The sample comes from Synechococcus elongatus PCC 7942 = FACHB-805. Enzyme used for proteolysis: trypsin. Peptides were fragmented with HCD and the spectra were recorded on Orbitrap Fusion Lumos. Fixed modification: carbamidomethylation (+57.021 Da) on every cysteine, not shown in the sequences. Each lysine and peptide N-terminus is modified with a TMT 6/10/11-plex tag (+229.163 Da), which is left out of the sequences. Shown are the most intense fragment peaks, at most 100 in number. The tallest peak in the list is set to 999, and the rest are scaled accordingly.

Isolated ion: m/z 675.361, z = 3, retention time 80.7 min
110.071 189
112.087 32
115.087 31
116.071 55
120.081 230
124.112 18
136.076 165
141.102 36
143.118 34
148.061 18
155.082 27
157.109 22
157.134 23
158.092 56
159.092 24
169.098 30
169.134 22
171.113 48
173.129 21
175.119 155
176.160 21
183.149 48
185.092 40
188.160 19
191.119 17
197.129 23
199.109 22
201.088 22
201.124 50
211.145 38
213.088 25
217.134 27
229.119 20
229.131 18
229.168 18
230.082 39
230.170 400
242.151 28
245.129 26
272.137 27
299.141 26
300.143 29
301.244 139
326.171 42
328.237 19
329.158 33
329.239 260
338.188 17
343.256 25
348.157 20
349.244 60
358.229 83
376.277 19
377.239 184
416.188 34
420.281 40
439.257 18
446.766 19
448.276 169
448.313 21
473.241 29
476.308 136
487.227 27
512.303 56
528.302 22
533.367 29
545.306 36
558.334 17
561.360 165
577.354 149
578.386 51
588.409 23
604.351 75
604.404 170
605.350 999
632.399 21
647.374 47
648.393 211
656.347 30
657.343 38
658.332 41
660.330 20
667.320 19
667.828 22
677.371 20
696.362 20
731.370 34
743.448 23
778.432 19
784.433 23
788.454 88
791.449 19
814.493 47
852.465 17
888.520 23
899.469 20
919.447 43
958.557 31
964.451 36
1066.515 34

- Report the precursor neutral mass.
  2023.061 Da, found by subtracting 1.00728 from the m/z and multiplying the difference by 3.

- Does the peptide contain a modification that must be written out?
  None to report.

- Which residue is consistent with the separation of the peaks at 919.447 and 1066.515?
  The gap equals 147.068 and corresponds to phenylalanine (F), which has a residue mass of 147.068.

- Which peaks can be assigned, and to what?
  y1 175.12
y5 545.31
y6 660.33
y7 731.37
y9 919.45
y10 1066.52
b1 358.23
b3 512.30
b5 788.45
b7 958.56
y1-H2O 157.11
y1-NH3 158.09
y2-NH3 229.13
b4-NH3 658.33
imm. R-NH3 112.09
imm. F 120.08
imm. Y 136.08
whole tag 230.17

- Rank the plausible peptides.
  1. QPGYLVAFSTADGELAR: high, 99%

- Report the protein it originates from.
  DUF3352 domain-containing protein (Synpcc7942_0614, Q31QM3), residues 133 to 149.

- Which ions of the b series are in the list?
  b1, b3, b5 and b7.